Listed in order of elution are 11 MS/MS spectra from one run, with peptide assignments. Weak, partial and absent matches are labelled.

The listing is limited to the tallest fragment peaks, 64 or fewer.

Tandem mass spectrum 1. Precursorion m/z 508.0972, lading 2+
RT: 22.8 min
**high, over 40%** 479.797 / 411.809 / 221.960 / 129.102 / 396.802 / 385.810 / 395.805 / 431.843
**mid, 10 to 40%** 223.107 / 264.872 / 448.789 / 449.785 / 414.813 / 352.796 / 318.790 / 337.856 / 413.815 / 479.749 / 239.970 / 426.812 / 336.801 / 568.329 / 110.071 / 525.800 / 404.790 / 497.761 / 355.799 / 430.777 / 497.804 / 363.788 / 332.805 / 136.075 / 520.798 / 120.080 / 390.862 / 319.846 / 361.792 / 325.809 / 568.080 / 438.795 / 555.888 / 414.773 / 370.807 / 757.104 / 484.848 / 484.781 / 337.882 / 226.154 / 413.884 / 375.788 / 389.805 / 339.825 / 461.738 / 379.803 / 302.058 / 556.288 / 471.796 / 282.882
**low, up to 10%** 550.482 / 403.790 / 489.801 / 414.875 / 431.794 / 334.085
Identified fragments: none made
Possible identities: none found

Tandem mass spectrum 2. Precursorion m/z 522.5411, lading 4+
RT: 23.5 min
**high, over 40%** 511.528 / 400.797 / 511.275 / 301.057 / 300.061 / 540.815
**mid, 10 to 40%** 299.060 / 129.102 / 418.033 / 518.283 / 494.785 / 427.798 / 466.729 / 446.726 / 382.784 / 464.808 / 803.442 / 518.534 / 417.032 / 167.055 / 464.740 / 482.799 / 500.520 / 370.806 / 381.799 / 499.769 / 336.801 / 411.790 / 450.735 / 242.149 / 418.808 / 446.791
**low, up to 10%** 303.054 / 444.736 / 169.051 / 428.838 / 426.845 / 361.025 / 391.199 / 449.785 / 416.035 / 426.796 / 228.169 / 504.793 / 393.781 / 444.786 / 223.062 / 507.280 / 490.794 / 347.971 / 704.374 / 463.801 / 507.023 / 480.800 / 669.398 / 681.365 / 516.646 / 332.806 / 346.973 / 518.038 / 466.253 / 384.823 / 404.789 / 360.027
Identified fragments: none made
Possible identities: unassigned

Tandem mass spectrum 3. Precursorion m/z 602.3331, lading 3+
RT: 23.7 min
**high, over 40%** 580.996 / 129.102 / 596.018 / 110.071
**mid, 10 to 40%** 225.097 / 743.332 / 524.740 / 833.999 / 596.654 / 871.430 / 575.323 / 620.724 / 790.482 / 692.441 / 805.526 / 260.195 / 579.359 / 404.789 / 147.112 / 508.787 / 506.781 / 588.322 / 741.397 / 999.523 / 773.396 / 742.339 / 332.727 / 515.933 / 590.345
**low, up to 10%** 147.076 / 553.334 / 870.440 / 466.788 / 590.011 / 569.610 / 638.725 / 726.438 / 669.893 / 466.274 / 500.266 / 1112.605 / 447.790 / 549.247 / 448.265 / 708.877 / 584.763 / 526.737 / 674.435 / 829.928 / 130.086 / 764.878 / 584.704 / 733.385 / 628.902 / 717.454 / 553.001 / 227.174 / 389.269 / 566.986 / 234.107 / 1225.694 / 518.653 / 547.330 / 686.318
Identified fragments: none made
Possible identities: not identified
Seems to contain ions of: HSKIIIIKKGHAKDSQ, 3+, precursor 601.69. Ions: 147.076 (y1), 225.097 (b2), 234.107 (y2), 466.274 (b4), 579.359 (b5), 692.441 (b6), 805.526 (b7), 870.440 (y8)

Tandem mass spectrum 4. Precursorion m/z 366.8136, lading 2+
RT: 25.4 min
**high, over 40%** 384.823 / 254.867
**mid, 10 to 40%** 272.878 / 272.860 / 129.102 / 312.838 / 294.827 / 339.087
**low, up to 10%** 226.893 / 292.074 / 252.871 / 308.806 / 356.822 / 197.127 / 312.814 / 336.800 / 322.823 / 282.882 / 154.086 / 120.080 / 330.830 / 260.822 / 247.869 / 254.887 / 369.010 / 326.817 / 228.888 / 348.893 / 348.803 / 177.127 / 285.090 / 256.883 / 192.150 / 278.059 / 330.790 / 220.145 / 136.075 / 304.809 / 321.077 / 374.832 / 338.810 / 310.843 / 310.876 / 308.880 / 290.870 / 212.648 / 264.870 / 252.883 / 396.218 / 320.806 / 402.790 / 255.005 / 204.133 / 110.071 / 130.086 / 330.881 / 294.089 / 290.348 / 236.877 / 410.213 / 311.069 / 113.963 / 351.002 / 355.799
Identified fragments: none made
Possible identities: unidentified

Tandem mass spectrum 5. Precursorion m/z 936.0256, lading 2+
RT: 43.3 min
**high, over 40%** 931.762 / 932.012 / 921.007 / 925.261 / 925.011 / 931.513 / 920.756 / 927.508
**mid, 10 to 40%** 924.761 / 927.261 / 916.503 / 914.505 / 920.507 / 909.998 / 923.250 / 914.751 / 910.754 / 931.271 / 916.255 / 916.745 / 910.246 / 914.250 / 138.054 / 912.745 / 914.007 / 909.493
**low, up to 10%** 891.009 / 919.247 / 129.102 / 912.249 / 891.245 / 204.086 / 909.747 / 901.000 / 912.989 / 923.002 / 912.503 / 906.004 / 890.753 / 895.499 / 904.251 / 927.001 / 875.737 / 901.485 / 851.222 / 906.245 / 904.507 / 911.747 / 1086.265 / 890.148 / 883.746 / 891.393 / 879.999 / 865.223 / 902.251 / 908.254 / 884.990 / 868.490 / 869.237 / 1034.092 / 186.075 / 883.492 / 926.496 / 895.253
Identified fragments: none made
Possible identities: no reliable match

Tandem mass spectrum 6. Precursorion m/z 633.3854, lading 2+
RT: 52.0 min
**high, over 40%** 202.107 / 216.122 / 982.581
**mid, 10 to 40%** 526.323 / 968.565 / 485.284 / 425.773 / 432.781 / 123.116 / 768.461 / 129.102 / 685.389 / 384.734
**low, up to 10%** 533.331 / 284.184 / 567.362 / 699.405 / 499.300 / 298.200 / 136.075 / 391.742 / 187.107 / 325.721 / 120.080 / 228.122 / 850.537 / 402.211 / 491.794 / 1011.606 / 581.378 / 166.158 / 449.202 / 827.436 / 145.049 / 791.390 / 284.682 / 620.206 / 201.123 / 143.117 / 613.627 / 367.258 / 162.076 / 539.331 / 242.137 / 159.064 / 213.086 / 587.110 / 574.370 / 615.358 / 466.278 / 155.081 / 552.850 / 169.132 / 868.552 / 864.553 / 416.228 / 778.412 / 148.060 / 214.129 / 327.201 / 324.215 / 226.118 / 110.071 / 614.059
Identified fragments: none made
Possible identities: no confident match

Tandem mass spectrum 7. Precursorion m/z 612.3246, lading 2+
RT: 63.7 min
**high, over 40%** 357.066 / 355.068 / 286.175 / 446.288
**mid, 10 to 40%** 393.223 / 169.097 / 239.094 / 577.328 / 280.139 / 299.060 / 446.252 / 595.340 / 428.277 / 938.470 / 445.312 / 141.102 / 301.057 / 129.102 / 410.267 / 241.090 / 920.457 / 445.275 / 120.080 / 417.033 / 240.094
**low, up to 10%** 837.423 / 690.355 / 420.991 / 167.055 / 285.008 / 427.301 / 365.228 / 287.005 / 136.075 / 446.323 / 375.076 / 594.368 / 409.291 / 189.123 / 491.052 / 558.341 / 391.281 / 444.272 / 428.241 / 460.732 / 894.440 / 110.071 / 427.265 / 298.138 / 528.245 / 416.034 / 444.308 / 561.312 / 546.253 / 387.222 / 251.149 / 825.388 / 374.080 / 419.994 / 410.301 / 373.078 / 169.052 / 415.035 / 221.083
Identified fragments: 189.123 (y2 +AV), 286.175 (y3 +P), 387.222 (y4 +T), 280.139 (b3 +AAH), 393.223 (b4 +L), 561.312 (b6 +PA), 690.355 (b7 +E), 837.423 (b8 +F), 938.470 (b9 +T), 920.457 (b9-H2O), 460.732 (b9-H2O++), 365.228 (a4), 298.138 (internal-PAE), 546.253 (internal-PAEFT), 110.071 (imm(H)), 120.080 (imm(F))
Possible identities:
- AAHLPAEFTPAV | confident
Monoisotopic mass: 1222.6346 Da

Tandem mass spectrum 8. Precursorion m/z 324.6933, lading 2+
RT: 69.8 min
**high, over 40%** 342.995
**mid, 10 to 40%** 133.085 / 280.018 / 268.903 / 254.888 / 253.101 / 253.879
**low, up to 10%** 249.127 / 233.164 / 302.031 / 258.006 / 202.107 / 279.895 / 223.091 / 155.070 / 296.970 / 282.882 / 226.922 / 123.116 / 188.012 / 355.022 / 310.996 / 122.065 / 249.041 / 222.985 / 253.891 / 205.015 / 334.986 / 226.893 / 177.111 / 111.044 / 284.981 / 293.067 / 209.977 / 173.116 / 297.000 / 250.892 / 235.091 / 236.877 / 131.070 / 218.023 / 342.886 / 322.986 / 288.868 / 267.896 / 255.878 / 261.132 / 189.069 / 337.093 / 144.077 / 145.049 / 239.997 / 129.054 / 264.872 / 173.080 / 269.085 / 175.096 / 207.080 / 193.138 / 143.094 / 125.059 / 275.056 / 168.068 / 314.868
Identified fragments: none made
Possible identities: none found

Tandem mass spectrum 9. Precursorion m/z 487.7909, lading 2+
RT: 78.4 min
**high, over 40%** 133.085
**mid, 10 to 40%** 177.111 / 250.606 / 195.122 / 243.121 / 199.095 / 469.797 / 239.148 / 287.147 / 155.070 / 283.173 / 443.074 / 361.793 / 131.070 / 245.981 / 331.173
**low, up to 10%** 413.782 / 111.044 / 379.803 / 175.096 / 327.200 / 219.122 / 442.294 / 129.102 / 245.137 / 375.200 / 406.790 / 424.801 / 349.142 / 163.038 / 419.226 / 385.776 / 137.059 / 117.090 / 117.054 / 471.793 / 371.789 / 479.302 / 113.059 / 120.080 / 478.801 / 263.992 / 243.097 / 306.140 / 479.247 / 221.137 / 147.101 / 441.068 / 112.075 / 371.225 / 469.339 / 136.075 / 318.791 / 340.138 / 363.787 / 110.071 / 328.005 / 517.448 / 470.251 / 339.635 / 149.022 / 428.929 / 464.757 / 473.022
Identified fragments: none made
Possible identities: none found

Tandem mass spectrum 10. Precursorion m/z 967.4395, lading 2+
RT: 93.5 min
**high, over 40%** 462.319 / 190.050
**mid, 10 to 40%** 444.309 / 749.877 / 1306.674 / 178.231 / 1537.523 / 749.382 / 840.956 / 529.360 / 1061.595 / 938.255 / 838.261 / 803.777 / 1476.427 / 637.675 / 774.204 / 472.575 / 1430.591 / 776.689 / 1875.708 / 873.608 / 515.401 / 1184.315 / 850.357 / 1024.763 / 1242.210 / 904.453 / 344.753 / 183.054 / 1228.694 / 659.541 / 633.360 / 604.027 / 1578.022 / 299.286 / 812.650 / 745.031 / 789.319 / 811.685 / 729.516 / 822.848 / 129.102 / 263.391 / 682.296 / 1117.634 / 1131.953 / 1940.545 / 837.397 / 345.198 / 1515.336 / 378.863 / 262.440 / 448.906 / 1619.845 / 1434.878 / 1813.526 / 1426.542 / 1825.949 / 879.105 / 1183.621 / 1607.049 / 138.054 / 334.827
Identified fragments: none made
Possible identities: none found

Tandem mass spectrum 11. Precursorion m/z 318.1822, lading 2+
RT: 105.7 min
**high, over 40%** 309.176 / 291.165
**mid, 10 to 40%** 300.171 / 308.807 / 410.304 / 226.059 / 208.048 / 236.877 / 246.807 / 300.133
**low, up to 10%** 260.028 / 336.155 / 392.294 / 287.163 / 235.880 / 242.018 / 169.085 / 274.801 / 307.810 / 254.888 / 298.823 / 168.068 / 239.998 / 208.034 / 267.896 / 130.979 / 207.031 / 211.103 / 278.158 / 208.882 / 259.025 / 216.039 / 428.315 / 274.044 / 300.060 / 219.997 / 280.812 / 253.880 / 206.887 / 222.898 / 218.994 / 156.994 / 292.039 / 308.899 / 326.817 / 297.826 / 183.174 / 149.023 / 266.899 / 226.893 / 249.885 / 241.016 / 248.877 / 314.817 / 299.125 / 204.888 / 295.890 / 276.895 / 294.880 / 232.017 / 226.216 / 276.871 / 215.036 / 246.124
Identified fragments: none made
Possible identities: no reliable match

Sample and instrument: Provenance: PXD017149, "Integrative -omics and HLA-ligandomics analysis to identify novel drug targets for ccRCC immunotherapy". The sample is from Homo sapiens. No protease step here; the peptides were measured undigested. Acquisition: HCD on LTQ Orbitrap.